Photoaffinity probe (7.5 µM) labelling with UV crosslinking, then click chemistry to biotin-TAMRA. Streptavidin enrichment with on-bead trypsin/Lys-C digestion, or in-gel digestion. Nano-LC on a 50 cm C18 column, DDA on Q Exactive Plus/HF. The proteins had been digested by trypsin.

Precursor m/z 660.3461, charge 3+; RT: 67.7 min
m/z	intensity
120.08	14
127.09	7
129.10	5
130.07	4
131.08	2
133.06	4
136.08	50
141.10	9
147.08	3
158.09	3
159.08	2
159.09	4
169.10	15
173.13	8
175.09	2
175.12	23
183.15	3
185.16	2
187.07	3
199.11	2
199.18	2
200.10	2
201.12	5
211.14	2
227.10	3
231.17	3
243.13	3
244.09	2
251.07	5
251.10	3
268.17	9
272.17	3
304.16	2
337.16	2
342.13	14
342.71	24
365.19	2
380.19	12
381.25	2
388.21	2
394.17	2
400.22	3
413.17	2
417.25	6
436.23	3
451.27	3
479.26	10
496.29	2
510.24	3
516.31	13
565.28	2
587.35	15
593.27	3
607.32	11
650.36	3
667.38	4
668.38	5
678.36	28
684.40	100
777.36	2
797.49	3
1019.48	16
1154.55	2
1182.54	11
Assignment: LEHVQAPEDYIPAVLER
Probability correct: 0.99
Other possibilities: none close
PTMs: none | Calculated mass: 1978.0160 Da | Share of listed intensity explained: 80% | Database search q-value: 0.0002 | Protein match: Nucleolar GTP-binding protein 2 (PTSG_06701, F2UEJ4)
Fragment matches:
684.40: y6
136.08: imm Y
678.36: b6
342.71: y6^2
175.12: y1
1019.48: b9
169.10: internal-AP
587.35: y5
342.13: internal-PED
516.31: y4
380.19: b3
1182.54: b10
607.32: b5
479.26: b4
141.10: internal-AP-28
268.17: internal-PAV
417.25: y3
667.38: y6-17
510.24: b9^2
158.09: y1-17
650.36: a6
400.22: y3-17
436.23: internal-HVQA
183.15: internal-IP-28
797.49: y7
451.27: a4
227.10: internal-PE
243.13: b2
413.17: internal-APED
381.25: internal-IPAV
365.19: internal-HVQ
211.14: internal-IP
199.11: internal-PE-28
304.16: y2
1154.55: a10
388.21: b7^2
200.10: internal-QA